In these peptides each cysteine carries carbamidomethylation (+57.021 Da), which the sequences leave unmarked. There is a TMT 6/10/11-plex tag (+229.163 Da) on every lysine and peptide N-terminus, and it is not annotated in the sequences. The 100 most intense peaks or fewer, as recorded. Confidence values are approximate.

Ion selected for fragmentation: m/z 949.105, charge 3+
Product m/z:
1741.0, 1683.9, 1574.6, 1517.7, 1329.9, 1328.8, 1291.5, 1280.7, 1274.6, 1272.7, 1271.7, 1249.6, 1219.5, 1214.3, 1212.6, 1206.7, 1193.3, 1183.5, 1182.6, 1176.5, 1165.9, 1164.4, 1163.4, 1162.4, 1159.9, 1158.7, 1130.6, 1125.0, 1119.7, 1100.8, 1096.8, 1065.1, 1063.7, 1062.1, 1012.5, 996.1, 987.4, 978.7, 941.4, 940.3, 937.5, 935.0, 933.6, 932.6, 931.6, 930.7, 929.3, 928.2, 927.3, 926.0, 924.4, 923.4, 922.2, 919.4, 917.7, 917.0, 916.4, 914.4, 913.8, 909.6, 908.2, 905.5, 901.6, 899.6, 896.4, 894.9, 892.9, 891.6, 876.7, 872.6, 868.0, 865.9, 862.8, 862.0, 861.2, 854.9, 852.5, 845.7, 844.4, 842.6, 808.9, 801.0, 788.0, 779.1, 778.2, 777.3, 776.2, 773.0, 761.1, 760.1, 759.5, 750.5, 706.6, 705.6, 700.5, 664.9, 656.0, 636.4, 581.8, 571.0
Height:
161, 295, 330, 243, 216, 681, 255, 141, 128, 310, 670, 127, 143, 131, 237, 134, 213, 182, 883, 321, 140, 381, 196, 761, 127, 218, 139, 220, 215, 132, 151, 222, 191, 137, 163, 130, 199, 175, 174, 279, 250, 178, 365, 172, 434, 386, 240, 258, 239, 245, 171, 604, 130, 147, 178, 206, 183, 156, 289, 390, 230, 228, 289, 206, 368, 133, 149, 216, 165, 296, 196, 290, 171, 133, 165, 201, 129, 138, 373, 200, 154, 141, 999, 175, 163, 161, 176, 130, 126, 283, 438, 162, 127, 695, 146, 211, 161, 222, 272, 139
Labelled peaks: 905.5 [y7]; 1162.4 [y9 +PC]; 1291.5 [y10 +E]; 1517.7 [y12 +PE]; 759.5 [y12++]; 1574.6 [y13 +G]; 788.0 [y13++]; 844.4 [y14++ +L]; 987.4 [y17++ +GTQ]; 700.5 [b4]; 1158.7 [b9]; 1271.7 [b10 +L]; 1328.8 [b11 +G]; 664.9 [b11++]; 778.2 [b13++ +PE]; 1683.9 [b14 +E]; 842.6 [b14++]; 1164.4 [b19++]; 901.6 [a7]; 1163.4 [y9 13C]; 1272.7 [b10 13C]; 1329.9 [b11 13C]
ID: LEEVTAGTQLGPEEPCEQEDDNR (99%)
PTMs: only the fixed ones
Calculated mass: 2844.2923 Da
Matched intensity: 32%
Bond coverage: 9 of 22
From protein: DNA (cytosine-5)-methyltransferase 1 (Dnmt1, P13864)
Protein positions: 217-239
Measured neutral mass: 2844.293 Da
Order taken from the database: L1-V4, T5-A6, G7-Q9, P12-E13, P15-C16, E17-E19, D20-R23

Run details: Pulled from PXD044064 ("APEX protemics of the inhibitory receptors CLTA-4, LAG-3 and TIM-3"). The biological material was derived from Mus musculus. Sample conditions: strain: CL4 TCR transgenic BALB/c; material: CD8+ cytotoxic T cells; medium: IL-2 medium; extract: streptavidin pull-down of APEX2 biotinylated proteins. Protease used: trypsin. Instrument used: Orbitrap Fusion. Fragmentation used: CID. Fragment tolerance: 0.5 m/z.